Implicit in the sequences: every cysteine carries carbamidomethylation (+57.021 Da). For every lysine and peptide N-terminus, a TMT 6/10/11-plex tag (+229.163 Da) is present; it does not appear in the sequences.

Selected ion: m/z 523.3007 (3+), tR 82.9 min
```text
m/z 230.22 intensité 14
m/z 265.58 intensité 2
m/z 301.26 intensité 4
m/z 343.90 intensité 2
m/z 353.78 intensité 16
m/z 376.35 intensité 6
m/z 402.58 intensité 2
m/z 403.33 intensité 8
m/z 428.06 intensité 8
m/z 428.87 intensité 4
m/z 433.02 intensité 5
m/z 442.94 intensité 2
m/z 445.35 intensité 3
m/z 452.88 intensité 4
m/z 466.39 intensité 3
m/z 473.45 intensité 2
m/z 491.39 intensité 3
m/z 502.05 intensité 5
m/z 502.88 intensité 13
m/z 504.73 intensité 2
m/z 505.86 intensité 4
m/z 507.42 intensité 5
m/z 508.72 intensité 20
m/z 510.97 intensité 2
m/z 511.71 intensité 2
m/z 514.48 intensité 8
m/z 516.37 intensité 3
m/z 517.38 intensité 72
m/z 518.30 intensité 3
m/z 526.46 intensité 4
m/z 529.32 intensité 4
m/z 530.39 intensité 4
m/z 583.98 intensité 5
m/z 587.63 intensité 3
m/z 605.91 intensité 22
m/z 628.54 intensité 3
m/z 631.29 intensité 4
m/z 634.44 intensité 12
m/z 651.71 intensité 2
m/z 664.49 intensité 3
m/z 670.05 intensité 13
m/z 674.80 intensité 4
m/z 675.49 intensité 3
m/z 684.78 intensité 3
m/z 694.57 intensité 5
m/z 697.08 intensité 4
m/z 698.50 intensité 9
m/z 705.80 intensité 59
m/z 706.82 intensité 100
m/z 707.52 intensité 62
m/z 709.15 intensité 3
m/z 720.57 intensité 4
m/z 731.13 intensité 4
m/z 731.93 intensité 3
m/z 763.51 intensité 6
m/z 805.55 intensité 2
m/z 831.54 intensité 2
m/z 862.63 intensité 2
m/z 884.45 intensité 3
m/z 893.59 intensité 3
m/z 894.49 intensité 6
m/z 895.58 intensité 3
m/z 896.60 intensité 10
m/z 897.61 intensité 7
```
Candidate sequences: unidentified
Measured neutral mass: 1566.880 Da

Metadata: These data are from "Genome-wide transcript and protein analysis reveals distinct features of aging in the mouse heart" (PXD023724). Sample species: Mus musculus. Conditions of this sample: strain: Diversity Outbred; material: heart; mixed in run: 10 mice of ages 6, 12 and 18 months, both sexes. Protein digestion was performed with trypsin. Spectra were acquired by CID fragmentation; the instrument was Orbitrap Fusion. Fragment tolerance: 0.5 m/z.